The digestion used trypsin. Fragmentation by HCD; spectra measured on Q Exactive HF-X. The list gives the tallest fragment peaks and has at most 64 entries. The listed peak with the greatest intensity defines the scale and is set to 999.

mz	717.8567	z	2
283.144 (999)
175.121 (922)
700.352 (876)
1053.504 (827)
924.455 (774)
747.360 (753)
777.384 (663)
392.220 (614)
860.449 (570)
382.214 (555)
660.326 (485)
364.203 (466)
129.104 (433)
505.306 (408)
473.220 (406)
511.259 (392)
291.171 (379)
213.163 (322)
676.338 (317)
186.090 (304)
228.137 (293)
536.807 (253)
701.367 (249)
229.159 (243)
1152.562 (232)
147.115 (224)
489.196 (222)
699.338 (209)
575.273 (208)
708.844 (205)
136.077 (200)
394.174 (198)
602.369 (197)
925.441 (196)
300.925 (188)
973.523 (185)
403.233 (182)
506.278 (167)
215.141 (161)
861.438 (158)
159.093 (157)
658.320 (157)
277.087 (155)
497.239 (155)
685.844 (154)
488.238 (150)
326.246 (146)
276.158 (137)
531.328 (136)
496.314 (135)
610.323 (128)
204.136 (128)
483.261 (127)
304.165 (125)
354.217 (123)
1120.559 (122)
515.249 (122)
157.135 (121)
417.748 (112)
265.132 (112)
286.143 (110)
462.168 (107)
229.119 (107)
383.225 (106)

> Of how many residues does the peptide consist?
Its length is 13 residues.

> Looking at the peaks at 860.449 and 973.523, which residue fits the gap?
The separation is 113.074, consistent with leucine or isoleucine (L/I) at residue mass 113.084.

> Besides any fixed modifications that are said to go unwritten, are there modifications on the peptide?
Yes, it has oxidation on M4.

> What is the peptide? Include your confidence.
GQEM[+15.9949]IISPTADEK, probability 0.90

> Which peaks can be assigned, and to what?
147.115 → y1+
276.158 → y2+
660.326 → y6+
747.360 → y7+
860.449 → y8+
973.523 → y9+
1120.559 → y10+
186.090 → b2+
462.168 → b4+
129.104 → y1-H2O+
511.259 → b5-CH4SO+
708.844 → prec-H2O++

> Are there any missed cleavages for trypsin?
No site was missed.

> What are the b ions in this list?
b2 and b4.

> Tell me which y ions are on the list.
y1, y2, y6, y7, y8, y9 and y10.